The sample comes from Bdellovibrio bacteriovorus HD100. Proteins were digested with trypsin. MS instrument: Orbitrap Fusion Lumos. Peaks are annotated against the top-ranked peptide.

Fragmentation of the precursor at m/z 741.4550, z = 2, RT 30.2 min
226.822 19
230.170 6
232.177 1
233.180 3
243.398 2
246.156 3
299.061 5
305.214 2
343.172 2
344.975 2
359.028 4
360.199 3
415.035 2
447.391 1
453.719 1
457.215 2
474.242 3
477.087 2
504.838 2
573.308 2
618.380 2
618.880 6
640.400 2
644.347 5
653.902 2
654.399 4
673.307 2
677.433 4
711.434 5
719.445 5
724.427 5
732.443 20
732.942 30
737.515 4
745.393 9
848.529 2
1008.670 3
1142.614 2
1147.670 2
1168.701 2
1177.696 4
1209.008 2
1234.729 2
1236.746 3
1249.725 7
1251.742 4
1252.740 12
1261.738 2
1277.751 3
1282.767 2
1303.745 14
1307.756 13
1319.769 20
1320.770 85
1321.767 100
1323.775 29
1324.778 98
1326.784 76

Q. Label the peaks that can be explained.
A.
m/z 246.156: y_2 +AR
m/z 360.199: y_3 +N
m/z 474.242: y_4 +N
m/z 573.308: y_5 +V
m/z 644.347: y_6 +A
m/z 745.393: y_7 +T
m/z 737.515: b_1 +(+304.21)-K(+304.21)
m/z 1008.670: b_4 +TAV
m/z 504.838: b_4++
m/z 1236.746: b_6 +NN
m/z 618.880: b_6++
m/z 654.399: b_7++ +A
m/z 343.172: y_3-NH3
m/z 457.215: y_4-NH3
m/z 732.443: prec-H2O++
m/z 732.942: prec-NH3++
m/z 305.214: tag ion

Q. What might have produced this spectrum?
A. (+304.21)-K(+304.21)TAVNNAR, near certain, 99%

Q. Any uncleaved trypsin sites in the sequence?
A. n = 1; after K1.

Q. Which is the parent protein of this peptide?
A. Small ribosomal subunit protein bS20 (rpsT, Q6MMZ9), residues 17 to 24.

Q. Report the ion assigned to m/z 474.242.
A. The peak at m/z 474.242 is y_4: the last 4 residues (NNAR), charge 1+.

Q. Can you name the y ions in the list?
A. y2, y3, y4, y5, y6 and y7.